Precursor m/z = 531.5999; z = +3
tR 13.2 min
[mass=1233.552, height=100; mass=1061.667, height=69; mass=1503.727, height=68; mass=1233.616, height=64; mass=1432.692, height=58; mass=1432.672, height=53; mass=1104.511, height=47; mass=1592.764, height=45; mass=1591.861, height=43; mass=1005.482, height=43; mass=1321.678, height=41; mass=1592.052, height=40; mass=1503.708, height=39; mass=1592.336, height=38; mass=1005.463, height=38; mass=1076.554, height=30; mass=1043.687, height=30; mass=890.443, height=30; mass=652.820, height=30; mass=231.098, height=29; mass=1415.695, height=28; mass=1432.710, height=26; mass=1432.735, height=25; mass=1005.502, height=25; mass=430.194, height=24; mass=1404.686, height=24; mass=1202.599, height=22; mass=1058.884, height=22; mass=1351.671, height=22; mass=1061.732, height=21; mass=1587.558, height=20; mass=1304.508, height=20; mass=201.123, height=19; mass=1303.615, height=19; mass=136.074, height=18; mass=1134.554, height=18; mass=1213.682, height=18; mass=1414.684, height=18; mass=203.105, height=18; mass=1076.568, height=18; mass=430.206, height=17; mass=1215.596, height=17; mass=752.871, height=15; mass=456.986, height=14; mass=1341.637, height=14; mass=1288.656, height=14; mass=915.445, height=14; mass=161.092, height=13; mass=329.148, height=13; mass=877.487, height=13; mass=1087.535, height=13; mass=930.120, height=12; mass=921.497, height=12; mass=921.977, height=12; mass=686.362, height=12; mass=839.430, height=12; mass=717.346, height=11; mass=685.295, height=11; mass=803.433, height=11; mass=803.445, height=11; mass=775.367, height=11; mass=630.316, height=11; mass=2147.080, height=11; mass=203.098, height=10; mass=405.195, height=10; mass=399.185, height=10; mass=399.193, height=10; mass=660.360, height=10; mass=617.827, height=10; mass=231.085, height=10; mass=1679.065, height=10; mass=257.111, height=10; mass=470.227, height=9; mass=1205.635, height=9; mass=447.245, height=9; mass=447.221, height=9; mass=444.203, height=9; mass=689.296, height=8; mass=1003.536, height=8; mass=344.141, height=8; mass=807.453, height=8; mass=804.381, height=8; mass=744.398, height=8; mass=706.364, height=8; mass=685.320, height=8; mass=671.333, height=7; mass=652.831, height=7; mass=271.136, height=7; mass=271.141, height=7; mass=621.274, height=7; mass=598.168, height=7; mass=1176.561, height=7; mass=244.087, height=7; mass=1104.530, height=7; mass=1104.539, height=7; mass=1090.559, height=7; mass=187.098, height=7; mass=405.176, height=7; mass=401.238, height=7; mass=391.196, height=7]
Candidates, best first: {"TEAQKGFQDVEAQAA": 0.99}
Molecular formula: C67H105N19O26
Calculated monoisotopic mass: 1591.7478 Da
Precursor error: +18.8 ppm
Bond coverage: 7 of 14
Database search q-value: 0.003
Annotation: y2 = 161.09; a2 = 203.11; b2 = 231.10; b5-NH3^2+ = 271.14; y3-H2O = 271.14; int EAQ = 329.15; int DVE = 344.14; b4 = 430.19; y7-H2O = 685.32; b8 = 890.44; b9 = 1005.46; b10 = 1104.53; a13 = 1404.69; b13 = 1432.67; b14 = 1503.71; parent = 1592.76

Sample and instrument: Species sampled: Homo sapiens. Conditions of this sample: run type: fraction series; strain: IHW09061; material: HLA-homozygous B lymphoblastoid cells; medium: RPMI with 15% fetal bovine serum and sodium pyruvate; extract: HLA-DQ-bound peptides (SPVL3 antibody affinity eluate); fraction: RP-HPLC fraction 18. Peptides analyzed as is, no protease digest. Recorded on TripleTOF 5600.